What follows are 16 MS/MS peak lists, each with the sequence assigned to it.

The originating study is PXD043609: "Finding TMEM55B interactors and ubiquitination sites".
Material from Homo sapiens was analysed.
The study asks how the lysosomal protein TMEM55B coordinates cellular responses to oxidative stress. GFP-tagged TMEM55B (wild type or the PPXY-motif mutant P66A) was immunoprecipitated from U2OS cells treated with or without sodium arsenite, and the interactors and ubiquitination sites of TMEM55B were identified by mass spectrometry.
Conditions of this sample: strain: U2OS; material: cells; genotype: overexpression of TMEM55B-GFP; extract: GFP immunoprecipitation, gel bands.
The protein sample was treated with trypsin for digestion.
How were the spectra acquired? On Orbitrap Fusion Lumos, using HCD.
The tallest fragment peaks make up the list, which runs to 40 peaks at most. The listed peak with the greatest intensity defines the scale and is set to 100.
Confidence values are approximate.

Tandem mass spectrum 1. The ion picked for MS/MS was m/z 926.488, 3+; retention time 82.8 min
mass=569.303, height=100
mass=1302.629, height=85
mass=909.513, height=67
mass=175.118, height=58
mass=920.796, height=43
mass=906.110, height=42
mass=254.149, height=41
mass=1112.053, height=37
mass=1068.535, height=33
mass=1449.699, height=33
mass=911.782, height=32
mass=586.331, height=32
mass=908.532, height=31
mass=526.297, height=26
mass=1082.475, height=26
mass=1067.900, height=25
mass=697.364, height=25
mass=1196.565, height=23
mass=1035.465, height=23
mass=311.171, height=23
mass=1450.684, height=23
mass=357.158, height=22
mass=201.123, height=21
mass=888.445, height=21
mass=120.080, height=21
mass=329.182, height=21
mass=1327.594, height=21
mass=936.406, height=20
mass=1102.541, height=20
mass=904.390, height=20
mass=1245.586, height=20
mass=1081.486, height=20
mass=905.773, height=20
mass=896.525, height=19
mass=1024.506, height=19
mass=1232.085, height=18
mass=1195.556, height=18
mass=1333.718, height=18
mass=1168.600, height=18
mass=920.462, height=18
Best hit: QSLLLSPALNYKFPGLSGNADDTLSR, probability 90%
Backbone bonds with an ion: 8 of 25; Residues whose order the peaks leave open: Q1-L3, P7-K12, P14-L16, S17-S25
Interpreted peaks: imm. F at 120.080, y1 at 175.118, b3-H2O at 311.171, b3 at 329.182, y10 at 1035.465, y20(2+) at 1068.535, y21(2+) at 1112.053, y22(2+) at 1168.600, y13 at 1302.629, y14 at 1449.699

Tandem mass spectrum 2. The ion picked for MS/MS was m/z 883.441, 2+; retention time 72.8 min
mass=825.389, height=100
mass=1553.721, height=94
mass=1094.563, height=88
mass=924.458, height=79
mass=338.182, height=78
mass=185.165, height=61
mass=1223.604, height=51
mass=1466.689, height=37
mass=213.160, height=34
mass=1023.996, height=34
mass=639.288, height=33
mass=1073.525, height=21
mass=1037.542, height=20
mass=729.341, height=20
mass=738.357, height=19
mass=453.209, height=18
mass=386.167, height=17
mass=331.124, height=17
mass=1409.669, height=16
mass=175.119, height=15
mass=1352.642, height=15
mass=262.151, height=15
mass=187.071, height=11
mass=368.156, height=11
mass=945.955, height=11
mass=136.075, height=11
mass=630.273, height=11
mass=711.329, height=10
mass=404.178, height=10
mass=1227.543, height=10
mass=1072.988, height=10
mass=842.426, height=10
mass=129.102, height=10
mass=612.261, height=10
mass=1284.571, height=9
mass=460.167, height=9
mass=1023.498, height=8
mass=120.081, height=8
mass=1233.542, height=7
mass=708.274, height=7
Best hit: IVSGGEEGLVSVWDYR, probability 99%
Backbone bonds with an ion: 14 of 15; Residues whose order the peaks leave open: I1-V2
Interpreted peaks: imm. Y at 136.075, y1 at 175.119, a2 at 185.165, internal GE at 187.071, b2 at 213.160, internal SGGE at 331.124, y2 at 338.182, y3 at 453.209, y4 at 639.288, b8-H2O at 711.329, b8 at 729.341, y5 at 738.357, y6 at 825.389, b9 at 842.426, y7 at 924.458, y8 at 1037.542, y9 at 1094.563, y10 at 1223.604, y11 at 1352.642, y12 at 1409.669, y13 at 1466.689, y14 at 1553.721

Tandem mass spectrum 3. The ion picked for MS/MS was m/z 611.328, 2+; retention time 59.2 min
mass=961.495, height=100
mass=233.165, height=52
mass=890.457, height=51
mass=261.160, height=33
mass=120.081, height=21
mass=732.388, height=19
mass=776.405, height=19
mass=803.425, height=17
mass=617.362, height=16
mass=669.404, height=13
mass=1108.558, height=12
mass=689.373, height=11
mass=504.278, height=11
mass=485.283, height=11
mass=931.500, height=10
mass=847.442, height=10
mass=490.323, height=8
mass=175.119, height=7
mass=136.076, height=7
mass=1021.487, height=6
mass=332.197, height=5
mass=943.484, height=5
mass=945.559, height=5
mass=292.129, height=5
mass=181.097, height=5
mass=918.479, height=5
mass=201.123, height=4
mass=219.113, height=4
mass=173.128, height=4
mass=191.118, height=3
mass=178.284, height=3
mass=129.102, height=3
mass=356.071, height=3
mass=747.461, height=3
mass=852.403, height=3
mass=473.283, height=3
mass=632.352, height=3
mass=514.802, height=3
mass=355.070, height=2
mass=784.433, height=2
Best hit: LFASADISLER, probability 99%
Backbone bonds with an ion: 8 of 10; Residues whose order the peaks leave open: S8-E10
Interpreted peaks: imm. F at 120.081, internal IS-CO at 173.128, y1 at 175.119, internal FA-CO at 191.118, internal IS at 201.123, internal FA at 219.113, a2 at 233.165, b2 at 261.160, b3 at 332.197, y4 at 504.278, y5 at 617.362, y6 at 732.388, y7 at 803.425, y8 at 890.457, y9-H2O at 943.484, y9 at 961.495, y10 at 1108.558

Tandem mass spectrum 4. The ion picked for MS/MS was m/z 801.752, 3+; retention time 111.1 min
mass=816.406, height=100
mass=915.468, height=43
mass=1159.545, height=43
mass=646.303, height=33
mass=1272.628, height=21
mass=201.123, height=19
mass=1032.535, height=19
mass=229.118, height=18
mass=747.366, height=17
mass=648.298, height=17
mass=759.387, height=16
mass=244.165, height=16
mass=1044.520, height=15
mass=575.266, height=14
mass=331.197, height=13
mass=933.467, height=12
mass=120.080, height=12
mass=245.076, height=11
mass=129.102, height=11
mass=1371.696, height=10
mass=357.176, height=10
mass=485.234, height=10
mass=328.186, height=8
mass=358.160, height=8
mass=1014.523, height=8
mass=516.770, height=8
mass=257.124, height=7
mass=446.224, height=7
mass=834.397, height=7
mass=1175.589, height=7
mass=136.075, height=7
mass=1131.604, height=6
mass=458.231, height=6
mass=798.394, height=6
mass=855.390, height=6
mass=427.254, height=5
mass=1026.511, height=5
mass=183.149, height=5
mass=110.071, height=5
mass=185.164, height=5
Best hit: DLQQYVSVVVLDEVGLAEDSPK, probability 99%
Backbone bonds with an ion: 19 of 21; Residues whose order the peaks leave open: D1-L2, P21-K22
Interpreted peaks: y1-H2O at 129.102, imm. Y at 136.075, a2 at 201.123, b2 at 229.118, y2 at 244.165, internal DE at 245.076, internal QQ at 257.124, internal VLD at 328.186, y3 at 331.197, b3 at 357.176, internal LDE at 358.160, internal VVLD at 427.254, y4 at 446.224, b4 at 485.234, y5 at 575.266, y6 at 646.303, b5 at 648.298, b6 at 747.366, y7 at 759.387, y8-H2O at 798.394, y8 at 816.406, b7 at 834.397, y9 at 915.468, b8 at 933.467, b9-H2O at 1014.523, y10-H2O at 1026.511, b9 at 1032.535, y10 at 1044.520, b10 at 1131.604, y11 at 1159.545, y12 at 1272.628, y13 at 1371.696

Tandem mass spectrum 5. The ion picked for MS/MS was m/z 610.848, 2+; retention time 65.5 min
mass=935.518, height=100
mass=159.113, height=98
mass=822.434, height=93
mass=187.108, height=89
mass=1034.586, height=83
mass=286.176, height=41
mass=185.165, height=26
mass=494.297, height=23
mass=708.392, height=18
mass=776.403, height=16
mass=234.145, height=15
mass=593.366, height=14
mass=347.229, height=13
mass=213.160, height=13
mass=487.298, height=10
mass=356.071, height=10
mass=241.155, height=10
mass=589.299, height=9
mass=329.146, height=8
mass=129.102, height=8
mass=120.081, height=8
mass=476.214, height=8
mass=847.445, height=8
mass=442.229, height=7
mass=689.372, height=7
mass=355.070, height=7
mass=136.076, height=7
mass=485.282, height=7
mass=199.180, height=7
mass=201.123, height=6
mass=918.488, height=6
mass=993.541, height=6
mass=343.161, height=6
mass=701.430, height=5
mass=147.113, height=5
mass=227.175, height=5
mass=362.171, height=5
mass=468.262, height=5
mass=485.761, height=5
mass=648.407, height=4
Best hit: SVVLNDVFLSK, probability 99%
Backbone bonds with an ion: 9 of 10; Residues whose order the peaks leave open: S1-V2
Interpreted peaks: imm. F at 120.081, y1-H2O at 129.102, y1 at 147.113, a2 at 159.113, internal VL-CO at 185.165, b2 at 187.108, internal LS at 201.123, internal VL at 213.160, y2 at 234.145, b3 at 286.176, internal NDV at 329.146, internal LND at 343.161, y3 at 347.229, internal DVF at 362.171, internal VLND at 442.229, y8(2+) at 468.262, internal NDVF at 476.214, y4 at 494.297, y5 at 593.366, y6 at 708.392, y7 at 822.434, y8-NH3 at 918.488, y8 at 935.518, y9 at 1034.586

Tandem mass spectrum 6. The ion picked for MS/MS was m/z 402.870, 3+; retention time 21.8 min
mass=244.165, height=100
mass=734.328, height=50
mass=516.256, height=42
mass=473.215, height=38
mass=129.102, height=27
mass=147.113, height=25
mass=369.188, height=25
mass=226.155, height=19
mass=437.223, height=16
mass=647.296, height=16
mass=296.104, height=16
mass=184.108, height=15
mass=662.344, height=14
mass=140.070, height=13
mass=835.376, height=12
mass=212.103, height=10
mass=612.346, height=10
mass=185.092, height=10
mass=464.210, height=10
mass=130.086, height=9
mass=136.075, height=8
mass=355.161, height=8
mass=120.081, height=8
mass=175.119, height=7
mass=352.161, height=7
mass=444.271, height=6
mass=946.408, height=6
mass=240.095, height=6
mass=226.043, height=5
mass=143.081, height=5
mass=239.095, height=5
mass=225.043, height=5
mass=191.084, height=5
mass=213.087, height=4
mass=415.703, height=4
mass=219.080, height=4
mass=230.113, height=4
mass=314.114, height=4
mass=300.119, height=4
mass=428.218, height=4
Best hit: QTSMFPRDPK, probability 90%
Backbone bonds with an ion: 4 of 9; Residues whose order the peaks leave open: Q1-T2, S3-F5, P6-D8
Interpreted peaks: imm. F at 120.081, y1-H2O at 129.102, y1-NH3 at 130.086, y1 at 147.113, internal SM-CO at 191.084, b2-H2O at 212.103, b2-NH3 at 213.087, internal SM at 219.080, y2-H2O at 226.155, b2 at 230.113, y2 at 244.165, b3-NH3 at 300.119, internal PRD at 369.188, b7-H2O(2+) at 415.703, y7-NH3(2+) at 437.223, b8-H2O(2+) at 473.215, internal FPRD at 516.256, y5 at 612.346, b8-NH3 at 946.408

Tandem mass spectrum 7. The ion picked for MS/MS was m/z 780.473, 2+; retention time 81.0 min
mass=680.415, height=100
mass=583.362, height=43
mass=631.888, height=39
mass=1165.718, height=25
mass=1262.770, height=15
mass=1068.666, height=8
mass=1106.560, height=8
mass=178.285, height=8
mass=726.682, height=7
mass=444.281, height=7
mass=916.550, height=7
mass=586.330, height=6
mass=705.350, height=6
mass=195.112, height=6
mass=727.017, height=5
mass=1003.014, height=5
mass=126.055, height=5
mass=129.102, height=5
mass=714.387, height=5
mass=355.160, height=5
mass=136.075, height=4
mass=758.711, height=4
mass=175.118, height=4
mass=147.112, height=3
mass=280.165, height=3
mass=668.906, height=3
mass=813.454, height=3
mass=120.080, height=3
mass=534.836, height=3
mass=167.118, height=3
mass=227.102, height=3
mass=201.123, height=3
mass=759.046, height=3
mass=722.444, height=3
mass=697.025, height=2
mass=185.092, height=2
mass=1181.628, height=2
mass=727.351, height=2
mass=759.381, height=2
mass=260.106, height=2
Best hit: LSPPPPVTTLLPSIK, probability 90%
Backbone bonds with an ion: 6 of 14; Residues whose order the peaks leave open: L1-S2, P6-L11, P12-I14
Interpreted peaks: y1-H2O at 129.102, y1 at 147.112, internal PP-CO at 167.118, internal SP at 185.092, internal PP at 195.112, b2 at 201.123, b3-H2O at 280.165, y4 at 444.281, y10(2+) at 534.836, y11(2+) at 583.362, y12(2+) at 631.888, y13(2+) at 680.415, y10 at 1068.666, y11 at 1165.718, y12 at 1262.770

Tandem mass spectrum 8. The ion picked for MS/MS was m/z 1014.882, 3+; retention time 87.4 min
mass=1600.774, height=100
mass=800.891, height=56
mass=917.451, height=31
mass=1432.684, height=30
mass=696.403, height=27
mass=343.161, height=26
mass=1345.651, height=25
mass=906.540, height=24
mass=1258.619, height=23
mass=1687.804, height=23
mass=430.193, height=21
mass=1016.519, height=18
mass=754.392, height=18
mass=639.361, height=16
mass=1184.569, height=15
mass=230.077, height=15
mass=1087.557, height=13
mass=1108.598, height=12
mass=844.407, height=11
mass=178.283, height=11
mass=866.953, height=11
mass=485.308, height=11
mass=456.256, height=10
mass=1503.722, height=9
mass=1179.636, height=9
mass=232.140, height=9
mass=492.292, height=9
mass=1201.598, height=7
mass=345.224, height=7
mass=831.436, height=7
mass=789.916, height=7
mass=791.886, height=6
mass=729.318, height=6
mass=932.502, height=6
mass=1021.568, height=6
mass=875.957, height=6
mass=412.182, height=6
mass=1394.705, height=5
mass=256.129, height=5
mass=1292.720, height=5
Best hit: REVAPPYQGADPILATALASDPIPNPLQK, probability 90%
Backbone bonds with an ion: 12 of 28; Residues whose order the peaks leave open: R1-A4, P5-D11, P12-I13, T16-A17, P22-I23, P24-N25, P26-K29
Interpreted peaks: b4 at 456.256, y4 at 485.308, y6 at 696.403, b14(2+) at 754.392, b15(2+) at 789.916, b16-H2O(2+) at 831.436, b17-H2O(2+) at 866.953, b17(2+) at 875.957, y8 at 906.540, b18(2+) at 932.502, y9 at 1021.568, y10 at 1108.598, y11 at 1179.636, b11 at 1184.569, y12 at 1292.720, b13 at 1394.705

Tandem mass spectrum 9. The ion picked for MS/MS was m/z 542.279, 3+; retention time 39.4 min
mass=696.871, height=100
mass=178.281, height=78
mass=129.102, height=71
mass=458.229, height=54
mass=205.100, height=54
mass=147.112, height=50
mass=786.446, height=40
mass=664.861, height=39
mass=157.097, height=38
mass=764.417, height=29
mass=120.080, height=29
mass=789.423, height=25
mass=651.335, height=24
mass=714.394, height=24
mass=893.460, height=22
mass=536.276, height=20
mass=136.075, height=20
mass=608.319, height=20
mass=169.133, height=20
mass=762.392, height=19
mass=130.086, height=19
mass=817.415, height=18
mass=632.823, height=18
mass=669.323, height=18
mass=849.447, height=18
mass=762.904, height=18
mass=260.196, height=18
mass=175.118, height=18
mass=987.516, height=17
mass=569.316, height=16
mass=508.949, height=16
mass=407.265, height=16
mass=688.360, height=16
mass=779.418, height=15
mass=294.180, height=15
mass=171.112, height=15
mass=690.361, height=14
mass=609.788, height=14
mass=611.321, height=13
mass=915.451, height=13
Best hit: TMKDKQELEDFIK, probability 99%
Backbone bonds with an ion: 9 of 12; Residues whose order the peaks leave open: D4-Q6, E9-D10
Interpreted peaks: imm. F at 120.080, y1-H2O at 129.102, y1-NH3 at 130.086, y1 at 147.112, a2 at 205.100, y2 at 260.196, y3 at 407.265, precursor-H2O(3+) at 536.276, b10(2+) at 609.788, y10(2+) at 632.823, y5 at 651.335, y11-NH3(2+) at 688.360, y11(2+) at 696.871, y12(2+) at 762.392, y6 at 764.417, y7 at 893.460

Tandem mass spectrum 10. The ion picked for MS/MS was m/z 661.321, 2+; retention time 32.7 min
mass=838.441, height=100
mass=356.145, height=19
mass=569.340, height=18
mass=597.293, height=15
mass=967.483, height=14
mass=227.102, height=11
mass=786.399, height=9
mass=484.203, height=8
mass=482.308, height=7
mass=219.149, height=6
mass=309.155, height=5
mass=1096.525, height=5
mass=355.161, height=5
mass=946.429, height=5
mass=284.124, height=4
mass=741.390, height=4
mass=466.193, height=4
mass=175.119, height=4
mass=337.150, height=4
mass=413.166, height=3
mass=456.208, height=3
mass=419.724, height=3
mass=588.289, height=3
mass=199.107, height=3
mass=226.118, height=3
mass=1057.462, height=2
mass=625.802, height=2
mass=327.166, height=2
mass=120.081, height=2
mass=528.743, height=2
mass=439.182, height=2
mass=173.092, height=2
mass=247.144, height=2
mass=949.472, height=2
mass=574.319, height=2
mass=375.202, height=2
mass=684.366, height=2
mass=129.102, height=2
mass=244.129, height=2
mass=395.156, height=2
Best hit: AGPEEPGDSPPLR, probability 99%
Backbone bonds with an ion: 10 of 12; Residues whose order the peaks leave open: P10-L12
Interpreted peaks: y1 at 175.119, internal PE-CO at 199.107, b3 at 226.118, internal PE at 227.102, internal GPE at 284.124, a4 at 327.166, b4-H2O at 337.150, b4 at 355.161, internal PEE at 356.145, internal GPEE at 413.166, y8(2+) at 419.724, a5 at 456.208, b5-H2O at 466.193, y4 at 482.308, b5 at 484.203, y5 at 569.340, y11-H2O(2+) at 588.289, y11(2+) at 597.293, y12(2+) at 625.802, y6 at 684.366, y7 at 741.390, y8 at 838.441, y9-H2O at 949.472, y9 at 967.483, y10 at 1096.525

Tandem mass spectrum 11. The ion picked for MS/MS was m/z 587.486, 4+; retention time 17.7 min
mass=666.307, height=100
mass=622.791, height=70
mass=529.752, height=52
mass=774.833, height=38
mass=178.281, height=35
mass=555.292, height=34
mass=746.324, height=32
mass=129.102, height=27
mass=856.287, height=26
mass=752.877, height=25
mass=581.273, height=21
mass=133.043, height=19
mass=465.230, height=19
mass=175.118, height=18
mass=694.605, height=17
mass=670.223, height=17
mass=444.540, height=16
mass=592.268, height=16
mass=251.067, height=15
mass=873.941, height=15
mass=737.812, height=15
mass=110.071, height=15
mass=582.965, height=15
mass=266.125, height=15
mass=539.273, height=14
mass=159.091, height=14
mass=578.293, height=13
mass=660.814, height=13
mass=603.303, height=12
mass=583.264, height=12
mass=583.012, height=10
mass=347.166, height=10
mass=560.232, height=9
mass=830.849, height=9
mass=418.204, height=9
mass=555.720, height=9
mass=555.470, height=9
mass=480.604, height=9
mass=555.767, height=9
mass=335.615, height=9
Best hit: AGHC[Carbamidomethyl]EDEGC[Carbamidomethyl]SWEHSRGESTR, probability 90%
Backbone bonds with an ion: 10 of 19; Residues whose order the peaks leave open: A1-G2, C4-D6, H13-T19
Interpreted peaks: imm. H at 110.071, imm. C(cam) at 133.043, imm. W at 159.091, y1 at 175.118, b3 at 266.125, b6(2+) at 335.615, y11(3+) at 444.540, y8(2+) at 465.230, y9(2+) at 529.752, y18(4+) at 555.470, y18(4+) 13C at 555.720, y10(2+) at 622.791, y11(2+) at 666.307, b6 at 670.223, y17(3+) at 694.605, y12-NH3(2+) at 737.812, y12(2+) at 746.324, y13(2+) at 774.833, b8 at 856.287

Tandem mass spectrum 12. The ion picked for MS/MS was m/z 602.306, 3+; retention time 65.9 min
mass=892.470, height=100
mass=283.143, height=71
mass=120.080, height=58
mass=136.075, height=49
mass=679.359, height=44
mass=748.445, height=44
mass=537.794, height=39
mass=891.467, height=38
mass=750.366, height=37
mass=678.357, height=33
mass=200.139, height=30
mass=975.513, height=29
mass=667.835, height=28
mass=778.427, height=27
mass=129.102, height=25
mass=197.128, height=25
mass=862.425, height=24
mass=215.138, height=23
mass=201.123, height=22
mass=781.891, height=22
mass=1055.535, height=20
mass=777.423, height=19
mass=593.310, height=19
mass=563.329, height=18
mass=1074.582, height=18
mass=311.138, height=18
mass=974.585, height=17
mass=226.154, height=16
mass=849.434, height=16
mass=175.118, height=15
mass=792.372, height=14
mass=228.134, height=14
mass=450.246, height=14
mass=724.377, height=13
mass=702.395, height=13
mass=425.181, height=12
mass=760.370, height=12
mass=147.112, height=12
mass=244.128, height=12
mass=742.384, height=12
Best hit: ELDIMEPKVPDDIYK, probability 99%
Backbone bonds with an ion: 7 of 14; Residues whose order the peaks leave open: E1-L2, M5-E6, P7-K8, P10-Y14
Interpreted peaks: y1-H2O at 129.102, imm. Y at 136.075, y1 at 147.112, a2 at 215.138, y9(2+) at 537.794, y10-H2O(2+) at 593.310, y11(2+) at 667.835, y12(2+) at 724.377, y6 at 750.366, y13(2+) at 781.891, y7 at 849.434, b9 at 1055.535, y9 at 1074.582

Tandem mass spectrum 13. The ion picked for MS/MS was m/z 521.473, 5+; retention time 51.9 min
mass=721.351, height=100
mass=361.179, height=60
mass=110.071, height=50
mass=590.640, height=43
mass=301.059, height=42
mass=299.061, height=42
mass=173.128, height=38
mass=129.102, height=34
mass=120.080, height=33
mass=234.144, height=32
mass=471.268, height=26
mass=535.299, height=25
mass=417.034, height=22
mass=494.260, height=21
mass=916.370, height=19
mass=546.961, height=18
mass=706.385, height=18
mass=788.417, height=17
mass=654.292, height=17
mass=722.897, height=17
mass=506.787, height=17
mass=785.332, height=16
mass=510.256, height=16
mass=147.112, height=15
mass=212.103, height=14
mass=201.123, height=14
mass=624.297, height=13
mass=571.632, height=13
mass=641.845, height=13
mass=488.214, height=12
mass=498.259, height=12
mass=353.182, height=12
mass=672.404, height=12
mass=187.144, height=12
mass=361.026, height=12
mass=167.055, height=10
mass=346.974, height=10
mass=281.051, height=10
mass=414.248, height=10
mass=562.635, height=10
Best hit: MNNKPLFLHHVIMHGIPNFESK, probability 90%
Backbone bonds with an ion: 9 of 21; Residues whose order the peaks leave open: M1-I12, F19-E20
Interpreted peaks: imm. H at 110.071, imm. F at 120.080, y1-H2O at 129.102, y1 at 147.112, internal PN at 212.103, y2 at 234.144, y6(2+) at 361.179, internal PNFE at 488.214, y4 at 510.256, b14(3+) at 571.632, b15(3+) at 590.640, y5 at 624.297, y6 at 721.351, b12(2+) at 722.897, b13(2+) at 788.417

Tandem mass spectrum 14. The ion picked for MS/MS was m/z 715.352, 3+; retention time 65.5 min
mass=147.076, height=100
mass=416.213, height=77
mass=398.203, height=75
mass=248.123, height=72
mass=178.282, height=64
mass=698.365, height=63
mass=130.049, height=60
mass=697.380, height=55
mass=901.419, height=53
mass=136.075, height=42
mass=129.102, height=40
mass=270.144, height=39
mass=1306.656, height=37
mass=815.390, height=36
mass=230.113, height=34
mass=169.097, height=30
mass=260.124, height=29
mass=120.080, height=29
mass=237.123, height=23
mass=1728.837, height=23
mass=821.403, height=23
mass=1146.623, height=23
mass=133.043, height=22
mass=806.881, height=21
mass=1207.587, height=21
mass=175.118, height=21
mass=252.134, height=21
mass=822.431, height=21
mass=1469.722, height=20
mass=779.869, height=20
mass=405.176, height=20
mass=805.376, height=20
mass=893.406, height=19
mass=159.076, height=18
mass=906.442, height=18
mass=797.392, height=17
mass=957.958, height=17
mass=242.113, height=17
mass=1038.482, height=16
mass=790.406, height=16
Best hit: SATYC[Carbamidomethyl]EQLLQHVQAVPATQ, probability 90%
Backbone bonds with an ion: 7 of 18; Residues whose order the peaks leave open: S1-A2, Y4-Q13, P16-A17
Interpreted peaks: y1-NH3 at 130.049, imm. C(cam) at 133.043, imm. Y at 136.075, y1 at 147.076, b2 at 159.076, internal PA at 169.097, y2-H2O at 230.113, b3-H2O at 242.113, y2 at 248.123, internal PAT-H2O at 252.134, b3 at 260.124, internal PAT at 270.144, y4-H2O at 398.203, b4-H2O at 405.176, y4 at 416.213, b13(2+) at 779.869, b14-NH3(2+) at 806.881, b14(2+) at 815.390, b15 at 1728.837

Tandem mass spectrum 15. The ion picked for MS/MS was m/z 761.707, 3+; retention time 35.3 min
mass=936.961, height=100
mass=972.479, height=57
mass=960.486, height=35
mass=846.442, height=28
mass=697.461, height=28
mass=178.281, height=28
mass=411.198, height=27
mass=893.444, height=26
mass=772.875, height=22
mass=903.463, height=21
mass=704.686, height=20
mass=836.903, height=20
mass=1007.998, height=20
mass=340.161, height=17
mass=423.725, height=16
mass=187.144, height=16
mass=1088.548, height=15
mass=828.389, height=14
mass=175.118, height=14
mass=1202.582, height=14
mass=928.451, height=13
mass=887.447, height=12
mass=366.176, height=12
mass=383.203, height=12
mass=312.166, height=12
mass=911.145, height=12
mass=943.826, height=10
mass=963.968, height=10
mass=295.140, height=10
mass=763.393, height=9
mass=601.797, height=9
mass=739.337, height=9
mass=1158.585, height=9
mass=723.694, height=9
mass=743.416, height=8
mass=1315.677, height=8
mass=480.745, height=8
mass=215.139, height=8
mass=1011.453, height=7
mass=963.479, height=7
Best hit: GGGPAASLQNDLNQGGPGSTNSKR, probability 99%
Backbone bonds with an ion: 15 of 23; Residues whose order the peaks leave open: N10-D11, P17-K23
Interpreted peaks: y1 at 175.118, a5 at 312.166, b5 at 340.161, a6 at 383.203, b6 at 411.198, y8(2+) at 423.725, y10(2+) at 480.745, y12(2+) at 601.797, y21(3+) at 704.686, y22(3+) at 723.694, y15(2+) at 772.875, y16-NH3(2+) at 828.389, y16(2+) at 836.903, y8 at 846.442, y17(2+) at 893.444, y9 at 903.463, y18-NH3(2+) at 928.451, y18(2+) at 936.961, y10 at 960.486, y19-H2O(2+) at 963.479, y19-NH3(2+) at 963.968, y19(2+) at 972.479, y20(2+) at 1007.998, y11 at 1088.548, y12 at 1202.582, y13 at 1315.677

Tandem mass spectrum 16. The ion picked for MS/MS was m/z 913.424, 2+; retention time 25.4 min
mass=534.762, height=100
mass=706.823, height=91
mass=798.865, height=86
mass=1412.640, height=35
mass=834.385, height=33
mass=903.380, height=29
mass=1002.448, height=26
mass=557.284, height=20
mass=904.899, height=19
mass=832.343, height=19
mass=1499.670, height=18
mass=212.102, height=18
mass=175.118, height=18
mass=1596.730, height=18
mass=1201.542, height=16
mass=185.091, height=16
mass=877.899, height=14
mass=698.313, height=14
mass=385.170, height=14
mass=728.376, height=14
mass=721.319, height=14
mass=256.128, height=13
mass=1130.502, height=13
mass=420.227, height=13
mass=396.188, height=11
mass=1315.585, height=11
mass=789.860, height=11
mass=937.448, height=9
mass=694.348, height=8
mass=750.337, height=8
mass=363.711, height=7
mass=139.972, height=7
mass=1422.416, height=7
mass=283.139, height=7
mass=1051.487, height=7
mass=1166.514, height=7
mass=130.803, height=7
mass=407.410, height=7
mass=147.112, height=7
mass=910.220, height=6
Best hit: ASAPSPNAQVAC[Carbamidomethyl]DHC[Carbamidomethyl]LK, probability 99%
Backbone bonds with an ion: 14 of 16; Residues whose order the peaks leave open: C12-D13, C15-L16
Interpreted peaks: y1 at 147.112, internal PS at 185.091, b3-H2O at 212.102, internal SAP at 256.128, internal PNA at 283.139, b5-H2O at 396.188, y3 at 420.227, y4 at 557.284, y12-NH3(2+) at 698.313, y12(2+) at 706.823, y13(2+) at 750.337, y14-H2O(2+) at 789.860, y14(2+) at 798.865, y6 at 832.343, y15(2+) at 834.385, y16(2+) at 877.899, y7 at 903.380, precursor-NH3(2+) at 904.899, y8 at 1002.448, y9 at 1130.502, y10 at 1201.542, y11 at 1315.585, y12 at 1412.640, y13 at 1499.670, y14 at 1596.730